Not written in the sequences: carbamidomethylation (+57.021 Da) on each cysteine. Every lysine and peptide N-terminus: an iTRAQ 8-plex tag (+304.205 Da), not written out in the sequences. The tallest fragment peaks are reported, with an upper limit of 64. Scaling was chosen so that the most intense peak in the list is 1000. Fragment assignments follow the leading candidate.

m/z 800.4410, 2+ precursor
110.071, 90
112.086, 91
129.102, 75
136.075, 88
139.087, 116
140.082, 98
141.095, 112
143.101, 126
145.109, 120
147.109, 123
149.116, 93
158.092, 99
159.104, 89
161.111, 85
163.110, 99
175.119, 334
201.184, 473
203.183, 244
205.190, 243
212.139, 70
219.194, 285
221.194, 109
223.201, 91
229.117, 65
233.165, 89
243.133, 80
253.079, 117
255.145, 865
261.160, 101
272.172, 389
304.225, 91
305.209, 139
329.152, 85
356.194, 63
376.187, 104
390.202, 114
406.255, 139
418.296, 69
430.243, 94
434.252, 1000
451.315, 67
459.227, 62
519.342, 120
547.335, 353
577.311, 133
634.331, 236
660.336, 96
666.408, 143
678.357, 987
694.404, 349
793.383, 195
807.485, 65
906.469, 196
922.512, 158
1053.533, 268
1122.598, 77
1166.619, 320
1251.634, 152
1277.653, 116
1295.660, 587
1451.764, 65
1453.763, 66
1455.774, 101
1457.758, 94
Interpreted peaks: imm R-NH3 112.086, y1-NH3 158.092, y1 175.119, ID internal 229.117, LF-CO internal 233.165, y2-NH3 255.145, LF internal 261.160, y2 272.172, y3-NH3 356.194, FID internal 376.187, a1 406.255, y4 430.243, b1 434.252, a2 519.342, b2 547.335, y5 577.311, y6-H2O 660.336, a3 666.408, y6 678.357, b3 694.404, y7 793.383, b4 807.485, y8 906.469, b5 922.512, y9 1053.533, y10 1166.619
Likeliest peptide: ELFIDTFGTPR
Est. probability: 0.99
Could also be: none in contention
Molecular formula: C67[13C]7H114N17[15N]O21
Theoretical neutral mass: 1598.8611 Da
Error: +4.0 ppm
Matched intensity: 57%
Cleavages seen: 9 of 10
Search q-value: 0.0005
Measured neutral mass: 1598.867 Da
Order not shown by the fragments: G8-T9

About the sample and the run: The analysed material came from Phaeodactylum tricornutum. Protease for the digest: trypsin. Instrument: LTQ Orbitrap Velos.